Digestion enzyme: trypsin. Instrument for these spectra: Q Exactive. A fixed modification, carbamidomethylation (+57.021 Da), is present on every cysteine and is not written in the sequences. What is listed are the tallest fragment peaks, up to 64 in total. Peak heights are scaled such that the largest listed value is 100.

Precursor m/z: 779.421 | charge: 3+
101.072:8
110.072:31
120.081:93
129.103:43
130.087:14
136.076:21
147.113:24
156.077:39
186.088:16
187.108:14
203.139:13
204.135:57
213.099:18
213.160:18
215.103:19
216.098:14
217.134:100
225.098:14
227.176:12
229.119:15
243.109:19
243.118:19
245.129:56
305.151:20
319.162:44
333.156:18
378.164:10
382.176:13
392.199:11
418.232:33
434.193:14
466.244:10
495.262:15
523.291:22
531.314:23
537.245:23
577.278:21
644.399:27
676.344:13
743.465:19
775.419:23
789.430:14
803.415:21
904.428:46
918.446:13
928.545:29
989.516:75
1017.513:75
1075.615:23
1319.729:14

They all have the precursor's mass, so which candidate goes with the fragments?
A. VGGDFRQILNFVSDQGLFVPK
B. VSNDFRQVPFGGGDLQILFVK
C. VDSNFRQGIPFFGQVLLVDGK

C.

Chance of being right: 99%
Assigned peaks:
- internal PF-CO, 217.134
- immonium F, 120.081
- a9, 989.516
- b9, 1017.513
- y2, 204.135
- internal PF, 245.129
- b8, 904.428
- y3, 319.162
- y1-H2O, 129.103
- y4, 418.232
- y9, 928.545
- y6, 644.399
- y1, 147.113
- y5, 531.314
- y10, 1075.615
- internal PFFGQ, 577.278
- b2, 215.103
- y7, 743.465
- internal VL, 213.160
- internal FGQ, 333.156
- internal QG, 186.088
- y1-NH3, 130.087
- a2, 187.108
- y12, 1319.729
- internal PFFGQV, 676.344
- internal LL, 227.176
- internal PFF, 392.199
- immonium Q, 101.072